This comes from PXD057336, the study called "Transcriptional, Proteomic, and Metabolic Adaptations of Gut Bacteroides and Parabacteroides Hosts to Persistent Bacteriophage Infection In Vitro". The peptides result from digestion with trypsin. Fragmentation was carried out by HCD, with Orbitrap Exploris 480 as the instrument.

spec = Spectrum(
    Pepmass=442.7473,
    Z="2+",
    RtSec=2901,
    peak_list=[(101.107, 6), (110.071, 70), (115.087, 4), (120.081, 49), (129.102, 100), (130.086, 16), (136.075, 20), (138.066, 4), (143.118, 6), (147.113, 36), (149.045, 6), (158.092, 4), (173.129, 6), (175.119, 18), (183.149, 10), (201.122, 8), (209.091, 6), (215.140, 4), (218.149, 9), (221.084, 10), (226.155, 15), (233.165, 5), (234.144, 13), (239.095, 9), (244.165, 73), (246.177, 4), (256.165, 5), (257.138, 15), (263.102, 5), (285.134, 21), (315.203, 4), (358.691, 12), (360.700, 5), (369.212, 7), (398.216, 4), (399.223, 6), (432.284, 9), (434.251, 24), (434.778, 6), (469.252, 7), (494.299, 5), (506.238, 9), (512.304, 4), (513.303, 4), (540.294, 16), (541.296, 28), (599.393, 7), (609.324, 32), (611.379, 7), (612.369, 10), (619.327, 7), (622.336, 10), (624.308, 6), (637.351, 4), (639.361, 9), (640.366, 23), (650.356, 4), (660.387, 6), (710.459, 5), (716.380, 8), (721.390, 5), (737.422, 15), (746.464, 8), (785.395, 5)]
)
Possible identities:
1. FKDFLSK [favoured, 80%]
Precursor neutral mass: 883.480 Da
Annotation:
147.113,y1+ +K
234.144,y2+ +S
494.299,y4+ +FL
609.324,y5+ +D
737.422,y6+ +K
369.212,y6++
129.102,y1-H2O+
130.086,y1-NH3+
360.700,y6-NH3++
101.107,immonium K
120.081,immonium F
Likely co-fragmented peptide: HFLAAVPK/2 at m/z 441.76, with y2+ 244.165, b2+ 285.134, b3+ 398.216, b4+ 469.252, b5+ 540.294, b6+ 639.361